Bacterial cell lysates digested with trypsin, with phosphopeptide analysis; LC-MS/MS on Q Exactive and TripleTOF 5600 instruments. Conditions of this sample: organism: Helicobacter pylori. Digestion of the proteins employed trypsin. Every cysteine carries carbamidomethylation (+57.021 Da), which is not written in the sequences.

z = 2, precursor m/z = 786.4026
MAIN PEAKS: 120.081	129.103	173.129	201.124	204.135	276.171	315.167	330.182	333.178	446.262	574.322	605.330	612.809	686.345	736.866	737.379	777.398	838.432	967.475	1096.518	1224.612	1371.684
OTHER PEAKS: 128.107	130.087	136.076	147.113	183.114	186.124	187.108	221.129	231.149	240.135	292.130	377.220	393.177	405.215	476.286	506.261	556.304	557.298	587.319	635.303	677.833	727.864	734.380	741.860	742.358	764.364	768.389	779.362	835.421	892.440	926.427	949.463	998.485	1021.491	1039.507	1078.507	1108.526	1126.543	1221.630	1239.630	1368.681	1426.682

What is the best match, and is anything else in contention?
VTFKEETYQLEGK [99%]

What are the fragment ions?
120.08 imm. F; 129.10 y1-H2O; 130.09 y1-NH3; 136.08 imm. Y; 147.11 y1; 173.13 a2; 183.11 b2-H2O; 186.12 y2-H2O; 187.11 y2-NH3; 201.12 b2; 204.14 y2; 276.17 int FK; 292.13 int YQ; 315.17 y3-H2O; 330.18 b3-H2O; 333.18 y3; 377.22 int TFK; 393.18 int TYQ; 405.22 int FKE; 446.26 y4; 476.29 b4; 506.26 int TFKE; 556.30 y5-H2O; 557.30 y5-NH3; 574.32 y5; 587.32 b5-H2O; 605.33 b5; 612.81 y10²⁺; 677.83 y11-NH3²⁺; 686.35 y11²⁺; 727.86 y12-H2O²⁺; 734.38 b6; 736.87 y12²⁺; 737.38 y6; 777.40 precursor-H2O²⁺; 835.42 b7; 838.43 y7; 949.46 y8-H2O; 967.48 y8; 998.49 b8; 1078.51 y9-H2O; 1096.52 y9; 1108.53 b9-H2O; 1126.54 b9; 1224.61 y10; 1239.63 b10; 1368.68 b11; 1371.68 y11

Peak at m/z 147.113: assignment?
That's y1 at m/z 147.113, in other words the last residue (K), charge 1+.

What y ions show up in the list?
y1, y2, y3, y4, y5, y6, y7, y8, y9, y10, y11 and y12.

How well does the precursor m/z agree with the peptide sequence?
The error is +1.8 ppm, given a calculated m/z of 786.4012.

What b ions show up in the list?
b2, b4, b5, b6, b7, b8, b9, b10 and b11.